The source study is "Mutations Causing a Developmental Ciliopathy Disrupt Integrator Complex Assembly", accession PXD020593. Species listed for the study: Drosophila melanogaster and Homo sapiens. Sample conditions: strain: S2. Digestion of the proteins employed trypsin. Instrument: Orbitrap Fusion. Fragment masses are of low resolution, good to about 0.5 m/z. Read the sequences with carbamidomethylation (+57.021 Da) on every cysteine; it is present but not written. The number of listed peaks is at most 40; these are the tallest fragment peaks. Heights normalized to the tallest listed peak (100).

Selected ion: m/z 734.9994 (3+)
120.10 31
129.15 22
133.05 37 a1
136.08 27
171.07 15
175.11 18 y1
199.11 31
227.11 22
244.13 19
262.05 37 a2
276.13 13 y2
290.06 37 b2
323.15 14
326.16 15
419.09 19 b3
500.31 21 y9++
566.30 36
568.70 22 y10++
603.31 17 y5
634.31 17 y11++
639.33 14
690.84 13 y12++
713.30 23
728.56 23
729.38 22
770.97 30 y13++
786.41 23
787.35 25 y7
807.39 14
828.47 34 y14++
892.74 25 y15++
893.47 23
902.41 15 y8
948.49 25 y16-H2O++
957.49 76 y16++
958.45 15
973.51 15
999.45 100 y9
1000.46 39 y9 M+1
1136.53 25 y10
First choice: CEEEDCIMHPDALTILTR
Confidence: 99%
Alternative assignments: none in contention
PTMs: only the fixed ones
Chemical formula: C90H147N25O33S3
Calculated mass: 2201.9755 Da
Mass error: +0.4 ppm
Share of listed intensity explained: 61%
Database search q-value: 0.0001
Protein match: RuvB-like helicase 2 (rept, Q9V3K3)
Protein's organism: Drosophila melanogaster
Observed mass: 2201.976 Da